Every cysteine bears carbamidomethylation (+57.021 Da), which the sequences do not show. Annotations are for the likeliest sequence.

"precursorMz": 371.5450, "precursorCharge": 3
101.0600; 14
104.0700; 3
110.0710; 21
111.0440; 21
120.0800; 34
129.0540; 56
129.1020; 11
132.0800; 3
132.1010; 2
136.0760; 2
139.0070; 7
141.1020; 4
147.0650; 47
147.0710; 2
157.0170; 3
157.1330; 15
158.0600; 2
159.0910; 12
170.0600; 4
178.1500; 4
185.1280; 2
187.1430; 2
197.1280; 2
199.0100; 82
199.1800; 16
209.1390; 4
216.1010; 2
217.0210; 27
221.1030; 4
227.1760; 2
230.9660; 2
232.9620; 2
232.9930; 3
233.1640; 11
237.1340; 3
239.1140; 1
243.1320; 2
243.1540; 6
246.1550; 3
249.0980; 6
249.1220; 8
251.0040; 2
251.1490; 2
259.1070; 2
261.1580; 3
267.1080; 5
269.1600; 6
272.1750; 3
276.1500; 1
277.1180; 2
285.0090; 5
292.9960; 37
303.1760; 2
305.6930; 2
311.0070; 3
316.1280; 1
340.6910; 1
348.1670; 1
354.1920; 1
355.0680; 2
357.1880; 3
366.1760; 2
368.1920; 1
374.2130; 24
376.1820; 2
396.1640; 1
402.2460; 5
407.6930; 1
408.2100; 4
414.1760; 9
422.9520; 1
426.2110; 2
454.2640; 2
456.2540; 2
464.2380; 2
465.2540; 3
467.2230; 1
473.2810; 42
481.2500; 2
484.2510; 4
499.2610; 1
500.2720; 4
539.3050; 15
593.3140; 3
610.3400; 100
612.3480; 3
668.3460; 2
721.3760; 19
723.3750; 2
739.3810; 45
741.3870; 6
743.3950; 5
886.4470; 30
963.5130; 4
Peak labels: 110.0710 is H immonium, 120.0800 is F immonium, 199.1800 is a2, 227.1760 is b2, 246.1550 is y2, 348.1670 is internal EHV-H2O, 357.1880 is y3-NH3, 366.1760 is internal EHV, 374.2130 is y3, 396.1640 is internal FEH-H2O, 414.1760 is internal FEH, 456.2540 is y4-NH3, 473.2810 is y4, 500.2720 is y8²⁺, 593.3140 is y5-NH3, 610.3400 is y5, 721.3760 is y6-H2O, 739.3810 is y6, 886.4470 is y7
Best candidate: LLFEHVQRA
Est. probability: 99%
Mods: none
Molecular formula: C51H81N15O13
Calculated mass: 1111.6138 Da
Explained intensity: 40%
Backbone bonds with an ion: 7 of 8
Protein: Potassium voltage-gated channel subfamily KQT member 4 (KCNQ4, P56696)
Stretches of unproven order: R8-A9

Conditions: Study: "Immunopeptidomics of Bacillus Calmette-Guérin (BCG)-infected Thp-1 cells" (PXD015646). Sample conditions: organism: Homo sapiens infected with Mycobacterium bovis BCG; strain: THP-1; material: macrophage-like cells (PMA-differentiated); treatment: infection with BCG-GFP; extract: HLA class I-bound peptides (W6/32 immunoprecipitation); fraction: pooled odd HPLC fractions. These peptides were analyzed without prior protease digestion. The mass spectrometer was Orbitrap Fusion Lumos.